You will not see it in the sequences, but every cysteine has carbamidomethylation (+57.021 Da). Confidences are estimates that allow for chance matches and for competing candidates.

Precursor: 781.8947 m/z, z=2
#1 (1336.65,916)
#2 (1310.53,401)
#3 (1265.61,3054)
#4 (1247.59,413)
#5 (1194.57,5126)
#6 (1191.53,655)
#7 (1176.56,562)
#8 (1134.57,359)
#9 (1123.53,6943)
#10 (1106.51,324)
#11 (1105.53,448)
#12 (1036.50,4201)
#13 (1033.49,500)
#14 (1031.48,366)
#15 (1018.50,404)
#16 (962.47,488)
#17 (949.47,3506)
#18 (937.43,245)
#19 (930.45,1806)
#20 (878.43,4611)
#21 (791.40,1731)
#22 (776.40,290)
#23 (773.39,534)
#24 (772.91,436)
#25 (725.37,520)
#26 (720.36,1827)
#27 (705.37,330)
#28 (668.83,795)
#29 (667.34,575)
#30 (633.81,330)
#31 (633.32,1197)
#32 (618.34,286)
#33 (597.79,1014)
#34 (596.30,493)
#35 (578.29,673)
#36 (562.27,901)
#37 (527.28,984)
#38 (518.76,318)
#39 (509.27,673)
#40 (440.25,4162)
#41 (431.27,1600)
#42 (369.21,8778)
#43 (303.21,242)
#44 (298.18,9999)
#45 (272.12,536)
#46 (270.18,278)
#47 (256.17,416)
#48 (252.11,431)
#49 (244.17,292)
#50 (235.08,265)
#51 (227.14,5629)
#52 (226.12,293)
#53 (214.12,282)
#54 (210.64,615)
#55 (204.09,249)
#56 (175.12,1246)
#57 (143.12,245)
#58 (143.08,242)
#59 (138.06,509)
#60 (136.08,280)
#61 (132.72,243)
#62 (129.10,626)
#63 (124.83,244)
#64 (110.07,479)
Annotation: y1 +R (175.12); y2 +K (303.21); y3 +Q (431.27); y6 +SSD (720.36); y7 +A (791.40); y8 +S (878.43); y9 +A (949.47); y10 +S (1036.50); y10++ (518.76); y11 +S (1123.53); y11++ (562.27); y12 +A (1194.57); y12++ (597.79); y13 +A (1265.61); y14 +A (1336.65); y14++ (668.83); y15++ +L (725.37); b2 +[Acetyl]-AL (227.14); b3 +A (298.18); b4 +A (369.21); b5 +A (440.25); b6 +S (527.28); b11 (930.45); y10-H2O (1018.50); y11-H2O (1105.53); y11-NH3 (1106.51); y12-H2O (1176.56); y13-H2O (1247.59); b6-H2O (509.27); b7-H2O (596.30); b8-H2O (667.34); a3 (270.18); int(AA) (143.08); int(AAA) (214.12); int(LAA) (256.17)
Call: [Acetyl]-ALAAASSASASSDQKR 99%
Precursor mass error: +3.3 ppm
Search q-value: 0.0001
Protein match: Prefoldin subunit protein (TGGT1_293580, A0A125YPK4)
Residues: 2-17

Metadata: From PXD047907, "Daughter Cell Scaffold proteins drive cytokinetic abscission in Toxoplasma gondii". Taxon: Toxoplasma gondii GT1. Sample details: material: tachyzoites. Proteolysis: trypsin. Run on Q Exactive.